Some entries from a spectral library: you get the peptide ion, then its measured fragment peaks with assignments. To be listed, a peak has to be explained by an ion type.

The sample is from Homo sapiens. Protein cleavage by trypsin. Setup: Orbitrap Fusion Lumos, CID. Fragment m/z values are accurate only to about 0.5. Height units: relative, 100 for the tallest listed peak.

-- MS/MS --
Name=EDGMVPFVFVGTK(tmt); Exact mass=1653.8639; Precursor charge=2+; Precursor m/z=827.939
m/z 376.28 i 12 annotation y1
m/z 415.07 i 6 annotation b4-H2O
m/z 433.16 i 4 annotation b4
m/z 477.32 i 3 annotation y2
m/z 514.23 i 4 annotation b5-H2O
m/z 532.21 i 15 annotation b5
m/z 534.32 i 20 annotation y3
m/z 562.34 i 12 annotation y8(2+)
m/z 611.87 i 7 annotation y9(2+)
m/z 633.39 i 10 annotation y4
m/z 776.26 i 4 annotation b7
m/z 780.50 i 24 annotation y5
m/z 781.60 i 5 annotation y5 M+1
m/z 818.95 i 5 annotation p-H2O(2+)
m/z 857.33 i 3 annotation b8-H2O
m/z 875.36 i 12 annotation b8
m/z 879.71 i 10 annotation y6
m/z 1009.61 i 5 annotation y7-NH3
m/z 1022.47 i 6 annotation b9
m/z 1121.59 i 9 annotation b10
m/z 1122.75 i 4 annotation b10 M+1
m/z 1123.73 i 100 annotation y8
m/z 1124.71 i 19 annotation y8 M+1
m/z 1222.76 i 3 annotation y9
m/z 1279.71 i 4 annotation b12
Assignment confidence: 0.99

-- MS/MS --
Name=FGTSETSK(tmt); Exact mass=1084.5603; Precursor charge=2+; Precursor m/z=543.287
m/z 306.15 i 5 annotation b3
m/z 347.16 i 4 annotation y4(2+)
m/z 375.23 i 5 annotation b4-H2O
m/z 376.25 i 22 annotation y1
m/z 377.20 i 3 annotation y1 M+1
m/z 432.30 i 12 annotation y6-H2O(2+)
m/z 441.32 i 5 annotation y6(2+)
m/z 463.28 i 33 annotation y2
m/z 464.20 i 8 annotation y2 M+1
m/z 504.19 i 8 annotation b5-H2O
m/z 505.14 i 3 annotation b5-H2O M+1
m/z 522.21 i 11 annotation b5
m/z 534.42 i 100 annotation p-H2O(2+)
m/z 564.32 i 49 annotation y3
m/z 565.30 i 5 annotation y3 M+1
m/z 605.27 i 8 annotation b6-H2O
m/z 606.26 i 2 annotation b6-H2O M+1
m/z 623.23 i 5 annotation b6
m/z 692.26 i 3 annotation b7-H2O
m/z 693.45 i 11 annotation y4
m/z 710.39 i 3 annotation b7
m/z 780.47 i 13 annotation y5
m/z 781.39 i 3 annotation y5 M+1
m/z 881.42 i 2 annotation y6
Assignment confidence: 0.99

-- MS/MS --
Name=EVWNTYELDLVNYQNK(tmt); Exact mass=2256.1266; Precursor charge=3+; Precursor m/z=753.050
m/z 376.22 i 34 annotation y1
m/z 391.21 i 24 annotation y4(2+)
m/z 448.43 i 37 annotation y5(2+)
m/z 490.28 i 100 annotation y2
m/z 491.19 i 18 annotation y2 M+1
m/z 497.92 i 44 annotation y6(2+)
m/z 612.11 i 60 annotation y8(2+)
m/z 618.30 i 93 annotation y3
m/z 619.20 i 19 annotation y3 M+1
m/z 630.24 i 12 annotation b5
m/z 632.54 i 29 annotation b10(2+)
m/z 668.61 i 39 annotation y9(2+)
m/z 681.91 i 38 annotation b11(2+)
m/z 733.13 i 65 annotation y10(2+)
m/z 776.27 i 12 annotation b6-NH3
m/z 781.37 i 20 annotation y4
m/z 814.73 i 27 annotation y11(2+)
m/z 820.72 i 80 annotation b13(2+)
m/z 878.41 i 22 annotation y5-NH3
m/z 895.43 i 46 annotation y5
m/z 896.47 i 26 annotation y5 M+1
m/z 922.29 i 23 annotation b7 or y13(2+)
m/z 1015.45 i 33 annotation y14(2+)
m/z 1035.49 i 17 annotation b8
m/z 1036.50 i 14 annotation b8 M+1
m/z 1150.45 i 27 annotation b9
m/z 1151.43 i 17 annotation b9 M+1
m/z 1263.62 i 22 annotation b10
m/z 1362.71 i 22 annotation b11
m/z 1363.73 i 20 annotation b11 M+1
Assignment confidence: 0.99

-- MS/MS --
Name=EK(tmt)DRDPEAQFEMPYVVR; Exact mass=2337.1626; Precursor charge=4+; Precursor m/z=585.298
m/z 317.31 i 30 annotation y5(2+)
m/z 482.70 i 18 annotation b10(3+)
m/z 525.71 i 72 annotation b11(3+)
m/z 536.23 i 11 annotation y4
m/z 569.49 i 100 annotation b12(3+)
m/z 633.37 i 63 annotation y5
m/z 634.27 i 16 annotation y5 M+1
m/z 650.06 i 35 annotation b9(2+)
m/z 764.37 i 20 annotation y6
m/z 788.02 i 63 annotation b11(2+)
m/z 853.64 i 43 annotation b12(2+)
m/z 893.38 i 6 annotation y7
Assignment confidence: 0.99